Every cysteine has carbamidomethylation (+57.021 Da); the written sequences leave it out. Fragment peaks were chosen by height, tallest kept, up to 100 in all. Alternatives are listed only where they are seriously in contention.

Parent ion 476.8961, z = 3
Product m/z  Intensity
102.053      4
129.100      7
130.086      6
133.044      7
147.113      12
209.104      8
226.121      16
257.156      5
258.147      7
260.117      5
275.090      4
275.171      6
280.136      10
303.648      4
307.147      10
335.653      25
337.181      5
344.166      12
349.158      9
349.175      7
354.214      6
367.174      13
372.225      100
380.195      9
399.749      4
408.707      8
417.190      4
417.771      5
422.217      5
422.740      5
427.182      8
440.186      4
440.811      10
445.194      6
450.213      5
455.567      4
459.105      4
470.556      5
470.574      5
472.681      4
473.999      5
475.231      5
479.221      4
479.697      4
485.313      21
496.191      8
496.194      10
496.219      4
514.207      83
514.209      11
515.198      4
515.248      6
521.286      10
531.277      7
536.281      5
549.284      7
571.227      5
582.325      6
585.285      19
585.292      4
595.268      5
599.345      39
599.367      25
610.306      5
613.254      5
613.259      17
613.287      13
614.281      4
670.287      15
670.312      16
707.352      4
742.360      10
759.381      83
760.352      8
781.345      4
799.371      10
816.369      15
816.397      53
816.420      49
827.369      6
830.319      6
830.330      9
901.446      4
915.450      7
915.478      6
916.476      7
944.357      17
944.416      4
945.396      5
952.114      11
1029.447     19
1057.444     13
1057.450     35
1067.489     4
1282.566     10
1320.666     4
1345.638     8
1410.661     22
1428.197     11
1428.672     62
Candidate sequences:
* AHASM[Oxidation]VGCNLPQK (firm)
PTMs: oxidation on M5
Theoretical neutral mass: 1427.6650 Da
Bond coverage: 11 of 12
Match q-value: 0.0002
Precursor neutral mass: 1427.666 Da
Order not shown by the fragments: A1-H2
Fragment matches: 372.225 [y3] | 514.207 [b5] | 759.381 [y6] | 1428.672 [prec] | 816.397 [y7] | 599.345 [y5] | 1057.450 [b10] | 335.653 [b7++] | 485.313 [y4] | 585.285 [a6] | 944.357 [b9] | 670.312 [y12-H2O++] | 670.287 [b7] | 367.174 [b4] | 613.287 [b6] | 147.113 [y1] | 280.136 [b3] | 799.371 [y7-NH3] | 1282.566 [b12] | 742.360 [y6-NH3] | 307.147 [b6++] | 496.194 [b5-H2O] | 380.195 [y6++] | 349.158 [b4-H2O] | 830.330 [b8] | 209.104 [b2] | 408.707 [y7++] | 916.476 [y8 M+1] | 133.044 [immonium C(cam)] | 258.147 [y2-NH3] | 275.171 [y2] | 915.478 [y8] | 130.086 [y1-NH3] | 582.325 [y5-NH3] | 354.214 [y3-H2O] | 450.213 [b5-CH4SO] | 595.268 [b6-H2O] | 472.681 [b9++]

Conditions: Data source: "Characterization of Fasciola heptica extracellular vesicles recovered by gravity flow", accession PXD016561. The sample was taken from Fasciola hepatica. The sample: material: extracellular vesicles from excretory-secretory products; time: adult stage, 5 h culture; extract: gravity flow dialysis isolation. Digested with trypsin.